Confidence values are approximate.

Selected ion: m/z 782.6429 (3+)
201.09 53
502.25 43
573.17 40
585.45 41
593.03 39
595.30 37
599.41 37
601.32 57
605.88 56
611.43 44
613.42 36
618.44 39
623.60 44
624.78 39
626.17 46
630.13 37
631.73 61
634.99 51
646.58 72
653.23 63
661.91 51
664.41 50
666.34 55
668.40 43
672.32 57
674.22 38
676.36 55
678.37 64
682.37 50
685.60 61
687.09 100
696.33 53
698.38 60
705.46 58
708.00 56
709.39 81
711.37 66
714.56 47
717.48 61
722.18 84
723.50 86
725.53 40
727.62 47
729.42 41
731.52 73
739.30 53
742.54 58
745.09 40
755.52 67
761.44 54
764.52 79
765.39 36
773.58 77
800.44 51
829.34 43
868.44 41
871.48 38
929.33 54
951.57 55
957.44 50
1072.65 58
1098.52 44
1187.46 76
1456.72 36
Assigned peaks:
* 599.41 = y6
* 714.56 = y7
* 829.34 = y8
* 957.44 = y10
* 1072.65 = y11
* 1187.46 = y12
* 709.39 = y14 2+
* 601.32 = b6
* 672.32 = b7
* 729.42 = b8
* 800.44 = b9
* 929.33 = b10
What it could be: {"VDADAEAGAETEDDGADDHATAEA": "fairly high"}
Mods: none
Elemental formula: C91H136N26O47
Precursor mass error: +0.7 ppm
Measured neutral mass: 2344.907 Da
Stretches of unproven order: V1-E6, T11-E12, G15-A16, H19-A24

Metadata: Recorded for this sample: run type: fraction series; organism: Candidatus Nanohaloarchaeum antarcticus with Halorubrum lacusprofundi (enrichment co-culture); material: cells (whole cell protein extract); extract: SDS-PAGE gel slice, in-gel trypsin digest; fraction: gel slice 175-315 kDa. Protein digestion was performed with trypsin. The spectra were recorded on Orbitrap Fusion Lumos. MS2 resolution: low (0.5 m/z tolerance).